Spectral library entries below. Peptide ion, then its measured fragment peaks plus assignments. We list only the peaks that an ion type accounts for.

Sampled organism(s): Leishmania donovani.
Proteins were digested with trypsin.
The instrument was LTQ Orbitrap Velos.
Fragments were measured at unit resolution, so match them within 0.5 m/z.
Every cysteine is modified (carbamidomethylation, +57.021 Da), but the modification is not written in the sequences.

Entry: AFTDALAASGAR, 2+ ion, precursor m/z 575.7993
175.20; 9 (y1+) / 191.06; 11 (a2+) / 201.10; 17 (b2-H2O+) / 219.13; 13 (b2+) / 229.06; 7 (y2-NH3+) / 303.14; 36 (y3+) /
320.13; 13 (b3+) / 372.20; 7 (y4-H2O+) / 390.18; 54 (y4+) / 435.25; 8 (b4+) / 461.26; 62 (y5+) / 488.29; 22 (b5-H2O+) /
506.24; 23 (b5+) / 532.29; 100 (y6+) / 533.27; 14 (y6+ isotope) / 601.25; 19 (b6-H2O+) / 619.33; 45 (b6+) / 645.36; 56 (y7+) /
672.31; 22 (b7-H2O+) / 690.35; 38 (b7+) / 716.44; 19 (y8+) / 743.44; 14 (b8-H2O+) / 761.45; 33 (b8+) / 830.50; 10 (b9-H2O+) /
831.44; 26 (y9+) / 848.40; 30 (b9+) / 914.52; 13 (y10-H2O+) / 932.49; 25 (y10+) / 976.53; 7 (b11+)
How sure: 99%

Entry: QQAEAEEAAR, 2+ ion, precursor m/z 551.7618
175.20; 26 (y1+) / 239.18; 15 (b2-H2O+) / 240.12; 23 (b2-NH3+) / 311.28; 19 (b3-NH3+) / 317.24; 75 (y3+) / 439.19; 8 (b4-H2O+) /
440.30; 32 (b4-NH3+) / 446.43; 44 (y4+) / 511.31; 28 (b5-NH3+) / 557.36; 10 (y5-H2O+) / 575.39; 27 (y5+) / 646.36; 100 (y6+) /
768.30; 11 (b7-H2O+) / 769.33; 20 (b7-NH3+) / 775.40; 40 (y7+) / 776.34; 6 (y7+ isotope) / 839.56; 5 (b8-H2O+) / 846.48; 64 (y8+) /
910.38; 19 (b9-H2O+) / 928.57; 6 (b9+) / 956.56; 7 (y9-H2O+)
How sure: 99%

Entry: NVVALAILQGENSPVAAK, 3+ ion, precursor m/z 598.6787
186.09; 35 (a2+) / 201.06; 19 (y2-NH3+) / 214.06; 46 (b2+) / 218.09; 18 (y2+) / 289.21; 23 (y3+) / 313.21; 40 (b3+) /
468.31; 27 (y5-NH3+) / 481.27; 13 (b10-H2O++) / 485.26; 59 (y5+) / 497.39; 33 (b5+) / 501.20; 21 (y10++) / 540.30; 23 (a6+) /
551.34; 18 (b6-NH3+) / 568.31; 53 (b6+) / 572.42; 35 (y6+) / 664.50; 35 (b7-NH3+) / 681.52; 56 (b7+) / 686.38; 56 (y7+) /
741.64; 26 (y15++) / 744.56; 29 (b15-H2O++) / 791.35; 28 (y16++) / 794.52; 47 (b8+) / 815.51; 45 (y8+) / 872.52; 100 (y9+) /
873.44; 13 (y9+ isotope) / 1000.53; 15 (y10+) / 1113.60; 14 (y11+)
How sure: 99%

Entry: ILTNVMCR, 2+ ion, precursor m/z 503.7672
175.09; 8 (y1+) / 199.09; 38 (a2+) / 227.13; 24 (b2+) / 283.13; 6 (y4++) / 328.20; 10 (b3+) / 335.12; 16 (y2+) /
425.28; 8 (b4-NH3+) / 466.14; 100 (y3+) / 523.39; 9 (b5-H2O+) / 524.33; 12 (b5-NH3+) / 541.34; 12 (b5+) / 565.32; 42 (y4+) /
655.38; 6 (b6-NH3+) / 672.41; 5 (b6+) / 679.36; 20 (y5+) / 780.35; 81 (y6+) / 781.43; 9 (y6+ isotope) / 875.49; 5 (y7-H2O+)
How sure: 99%

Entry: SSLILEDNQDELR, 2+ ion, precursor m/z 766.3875
288.08; 25 (b3+ or y2+) / 373.25; 6 (a4+) / 383.19; 6 (b4-H2O+) / 401.22; 21 (b4+) / 417.16; 6 (y3+) / 486.35; 8 (a5+) /
514.29; 13 (b5+) / 532.25; 19 (y4+) / 625.30; 11 (b6-H2O+) / 642.39; 10 (y5-H2O+) / 660.30; 6 (y5+) / 774.27; 19 (y6+) /
854.49; 5 (b8-H2O+) / 889.33; 51 (y7+) / 1000.44; 17 (b9+) / 1018.41; 100 (y8+) / 1114.46; 12 (y9-NH3+) / 1131.47; 69 (y9+) /
1244.50; 23 (b11+ or y10+)
How sure: 99%